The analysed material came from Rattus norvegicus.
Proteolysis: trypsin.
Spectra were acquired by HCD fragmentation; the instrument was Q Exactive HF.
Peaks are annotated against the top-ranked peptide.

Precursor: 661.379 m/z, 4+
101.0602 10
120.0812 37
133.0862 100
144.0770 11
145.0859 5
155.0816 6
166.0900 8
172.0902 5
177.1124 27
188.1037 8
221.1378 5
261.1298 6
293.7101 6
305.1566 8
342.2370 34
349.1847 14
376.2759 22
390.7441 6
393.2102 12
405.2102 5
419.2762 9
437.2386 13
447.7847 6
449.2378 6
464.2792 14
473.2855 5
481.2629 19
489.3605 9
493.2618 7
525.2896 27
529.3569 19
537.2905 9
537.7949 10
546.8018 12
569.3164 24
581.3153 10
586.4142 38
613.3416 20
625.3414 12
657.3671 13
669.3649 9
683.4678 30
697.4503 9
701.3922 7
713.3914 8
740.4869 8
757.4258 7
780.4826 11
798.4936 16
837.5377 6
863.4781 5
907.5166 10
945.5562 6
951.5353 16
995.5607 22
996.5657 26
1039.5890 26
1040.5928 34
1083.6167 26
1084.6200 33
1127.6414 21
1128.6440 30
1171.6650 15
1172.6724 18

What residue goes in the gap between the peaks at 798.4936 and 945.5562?
Taking the difference yields 147.0626, in agreement with phenylalanine (F), residue mass 147.0684.

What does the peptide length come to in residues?
The peptide is 21 residues long.

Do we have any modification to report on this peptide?
Yes, as follows: a TMT 6/10/11-plex tag on the N-terminus, oxidation on M8 and a TMT 6/10/11-plex tag on K21.

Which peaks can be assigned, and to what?
376.2759: y1 +K[+229.1629] | 489.3605: y2 +I | 586.4142: y3 +P | 293.7101: y3++ | 683.4678: y4 +P | 342.2370: y4++ | 740.4869: y5 +G | 837.5377: y6 +P | 419.2762: y6++ | 447.7847: y7++ +G | 529.3569: b3 +[+229.1629]-LSV | 697.4503: b5 +PA | 798.4936: b6 +T | 945.5562: b7 +F | 780.4826: b6-H2O | 349.1847: int PGPP | 120.0812: immonium F

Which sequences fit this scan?
[+229.1629]-LSVPATFM[+15.9949]LVSLDEGPGPPIK[+229.1629]
Posterior probability: 99%